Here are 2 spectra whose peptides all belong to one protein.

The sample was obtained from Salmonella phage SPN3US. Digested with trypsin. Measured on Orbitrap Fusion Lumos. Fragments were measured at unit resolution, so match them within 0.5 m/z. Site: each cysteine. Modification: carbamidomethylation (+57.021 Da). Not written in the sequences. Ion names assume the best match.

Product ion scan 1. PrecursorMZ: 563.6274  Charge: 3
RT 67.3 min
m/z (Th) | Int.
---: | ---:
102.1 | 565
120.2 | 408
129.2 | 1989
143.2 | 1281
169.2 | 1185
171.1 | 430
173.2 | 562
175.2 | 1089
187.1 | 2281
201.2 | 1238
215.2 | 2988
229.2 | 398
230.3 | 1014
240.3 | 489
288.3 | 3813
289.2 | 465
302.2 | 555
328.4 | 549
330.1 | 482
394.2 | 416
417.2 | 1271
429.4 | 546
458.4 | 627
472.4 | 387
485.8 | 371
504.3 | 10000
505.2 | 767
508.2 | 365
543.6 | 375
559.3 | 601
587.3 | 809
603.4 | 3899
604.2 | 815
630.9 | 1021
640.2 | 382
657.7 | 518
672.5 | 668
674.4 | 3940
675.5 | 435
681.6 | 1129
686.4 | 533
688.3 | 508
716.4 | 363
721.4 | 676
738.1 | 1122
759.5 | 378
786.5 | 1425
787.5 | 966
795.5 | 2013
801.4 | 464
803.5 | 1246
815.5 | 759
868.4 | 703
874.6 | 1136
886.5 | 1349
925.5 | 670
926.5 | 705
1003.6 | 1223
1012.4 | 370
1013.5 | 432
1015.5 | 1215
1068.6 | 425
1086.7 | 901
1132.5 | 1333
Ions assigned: y(1) (175.2); y(2) (288.3); y(3) (417.2); y(4) (504.3); y(5) (603.4); y(5)(2+) (302.2); y(6) (674.4); y(7) (803.5); y(8) (874.6); y(9) (1003.6); y(10) (1132.5); y(11)(2+) (630.9); y(12)(2+) (681.6); y(13)(2+) (738.1); y(14)(2+) (795.5); b(2) (215.2); b(3) (328.4); b(6) (686.4); b(7) (815.5); b(8) (886.5); b(9) (1015.5); b(9)(2+) (508.2); y(12)-H2O(2+) (672.5); b(10)-H2O (1068.6); a(2) (187.1); y(14)-H2O(2+) or y(7)-NH3 (786.5); y(4) iso1 (505.2); y(5) iso1 (604.2); y(6) iso1 (675.5)
Proposed peptides:
  VDLTKEEAEAVSEIR: 99%

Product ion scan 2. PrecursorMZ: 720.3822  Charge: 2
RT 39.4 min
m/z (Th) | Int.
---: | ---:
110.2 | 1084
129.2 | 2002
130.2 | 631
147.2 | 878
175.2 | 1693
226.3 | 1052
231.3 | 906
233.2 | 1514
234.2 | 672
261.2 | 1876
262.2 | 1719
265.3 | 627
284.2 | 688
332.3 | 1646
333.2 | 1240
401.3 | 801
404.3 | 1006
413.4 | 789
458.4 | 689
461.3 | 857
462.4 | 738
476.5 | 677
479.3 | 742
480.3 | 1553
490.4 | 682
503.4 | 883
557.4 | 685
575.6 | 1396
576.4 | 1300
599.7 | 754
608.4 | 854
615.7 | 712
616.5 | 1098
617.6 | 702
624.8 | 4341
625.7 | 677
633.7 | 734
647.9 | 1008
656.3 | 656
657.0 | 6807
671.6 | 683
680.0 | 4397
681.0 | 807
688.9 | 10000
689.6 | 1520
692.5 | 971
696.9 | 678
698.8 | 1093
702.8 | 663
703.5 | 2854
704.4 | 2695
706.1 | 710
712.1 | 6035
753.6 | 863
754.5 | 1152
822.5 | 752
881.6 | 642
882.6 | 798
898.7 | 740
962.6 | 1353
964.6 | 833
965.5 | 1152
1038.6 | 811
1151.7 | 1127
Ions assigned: y(1) (175.2); y(3) (404.3); y(4) (503.4); y(5) (616.5); y(6) (753.6); y(7) (881.6); y(10)(2+) (656.3); b(2) (226.3); immonium H (110.2)
Proposed peptides:
  KPWM(ox)QHLVQTR: 99%

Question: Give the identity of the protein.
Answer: Uncharacterized protein (SPN3US_0165, G5DEQ8).

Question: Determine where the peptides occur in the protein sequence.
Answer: KPWMQHLVQTR (200-210), VDLTKEEAEAVSEIR (232-246).

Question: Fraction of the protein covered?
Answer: They account for 26 of the protein's 295 residues (9%).